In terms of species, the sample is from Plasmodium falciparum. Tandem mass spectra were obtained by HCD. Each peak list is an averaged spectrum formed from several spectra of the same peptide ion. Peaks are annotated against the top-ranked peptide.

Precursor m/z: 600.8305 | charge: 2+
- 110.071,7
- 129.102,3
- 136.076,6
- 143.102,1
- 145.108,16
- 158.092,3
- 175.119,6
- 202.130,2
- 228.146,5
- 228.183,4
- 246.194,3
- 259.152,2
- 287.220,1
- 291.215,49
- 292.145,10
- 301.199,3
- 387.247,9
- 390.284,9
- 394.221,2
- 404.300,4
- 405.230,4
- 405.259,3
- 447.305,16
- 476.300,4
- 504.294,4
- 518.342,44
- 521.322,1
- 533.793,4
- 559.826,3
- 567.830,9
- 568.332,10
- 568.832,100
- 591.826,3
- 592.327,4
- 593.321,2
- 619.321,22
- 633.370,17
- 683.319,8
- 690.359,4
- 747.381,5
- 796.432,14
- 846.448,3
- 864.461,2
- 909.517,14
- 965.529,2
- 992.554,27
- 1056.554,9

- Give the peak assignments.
  immonium Y = 136.076 | cleaved tag = 145.108 | y1 = 291.215 | b1 = 292.145 | y2 = 390.284 | b2 = 405.230 | y3 = 447.305 | b3-CH4SO = 504.294 | y4 = 518.342 | precursor-CH4SO 2+ = 568.832 | precursor-H2O 2+ = 591.826 | precursor-H2O 2+ 13C = 592.327 | b4-CH4SO = 619.321 | y5 = 633.370 | b4 = 683.319 | b5-CH4SO = 690.359 | b6-CH4SO = 747.381 | y6 = 796.432 | b7-CH4SO = 846.448 | y7 = 909.517

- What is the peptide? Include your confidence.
  [iTRAQ4plex]-M[Oxidation]LYDAGVK[iTRAQ4plex] (almost certain)

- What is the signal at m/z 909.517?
  m/z 909.517, ion y7, the last 7 residues (LYDAGVK), charge 1+.

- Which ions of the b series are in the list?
  b1, b2 and b4.

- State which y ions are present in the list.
  y1, y2, y3, y4, y5, y6 and y7.